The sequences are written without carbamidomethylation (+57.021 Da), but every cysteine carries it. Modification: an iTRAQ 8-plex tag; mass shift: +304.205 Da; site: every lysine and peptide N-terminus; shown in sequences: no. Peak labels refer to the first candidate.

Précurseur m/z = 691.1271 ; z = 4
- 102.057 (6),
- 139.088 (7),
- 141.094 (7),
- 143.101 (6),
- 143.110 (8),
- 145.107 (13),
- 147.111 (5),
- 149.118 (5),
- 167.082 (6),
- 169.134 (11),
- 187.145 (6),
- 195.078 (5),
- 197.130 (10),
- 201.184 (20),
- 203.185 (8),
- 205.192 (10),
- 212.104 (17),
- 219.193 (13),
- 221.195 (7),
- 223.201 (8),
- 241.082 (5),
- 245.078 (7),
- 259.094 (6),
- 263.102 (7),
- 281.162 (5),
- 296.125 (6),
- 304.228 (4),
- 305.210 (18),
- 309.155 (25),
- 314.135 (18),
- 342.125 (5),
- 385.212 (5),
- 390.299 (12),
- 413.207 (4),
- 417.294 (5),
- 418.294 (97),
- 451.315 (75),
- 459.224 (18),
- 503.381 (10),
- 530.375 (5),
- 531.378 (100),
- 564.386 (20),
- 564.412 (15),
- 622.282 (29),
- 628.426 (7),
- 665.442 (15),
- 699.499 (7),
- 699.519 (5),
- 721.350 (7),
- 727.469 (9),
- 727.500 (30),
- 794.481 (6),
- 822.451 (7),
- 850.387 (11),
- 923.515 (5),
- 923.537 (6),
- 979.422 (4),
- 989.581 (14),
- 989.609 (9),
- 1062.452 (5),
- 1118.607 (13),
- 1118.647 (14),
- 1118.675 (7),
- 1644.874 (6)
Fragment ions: y1 +K = 451.315 | y2 +L = 564.412 | y3 +T = 665.442 | y4 +E = 794.481 | y5 +E = 923.537 | y12++ = 822.451 | b1 +I = 418.294 | b2 +L = 531.378 | b3 +P = 628.426 | b4 +V = 727.500 | b6 +FD = 989.609 | b7 +E = 1118.647 | a1 = 390.299 | a2 = 503.381 | a4 = 699.499 | internal PN = 212.104 | internal EE-H2O = 241.082 | internal DE = 245.078 | internal EE = 259.094 | internal FD = 263.102 | internal PTD-H2O = 296.125 | internal PPN = 309.155 | internal PTD = 314.135 | internal DEP = 342.125 | internal PVFD = 459.224 | internal PPNPTD = 622.282 | whole tag = 305.210
ID: ILPVFDEPPNPTDVEETLK
Posterior probability: 0.99
Other contenders: n/a
Theoretical neutral mass: 2760.5047 Da | Error: -9.2 ppm | Matched intensity: 66% | Source protein: Tropomodulin 3 (TMOD3, A0ABI7ZNA3) | Residues: 173-191 | Taxon: Felis catus | Neutral mass: 2760.479 Da | Residues whose order the peaks leave open: F5-D6, P8-V14

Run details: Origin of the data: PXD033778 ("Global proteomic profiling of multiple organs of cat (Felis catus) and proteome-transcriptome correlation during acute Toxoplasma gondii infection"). Derived from Felis catus. Tissue lysed in urea/thiourea, trypsin digestion, 8-plex iTRAQ labelling, SCX into 20 fractions, nanoLC on C18, TripleTOF 5600 data-dependent acquisition. Sample conditions: time: 7 days post-infection. Peptides were generated by digestion with trypsin. These spectra were measured on TripleTOF 5600.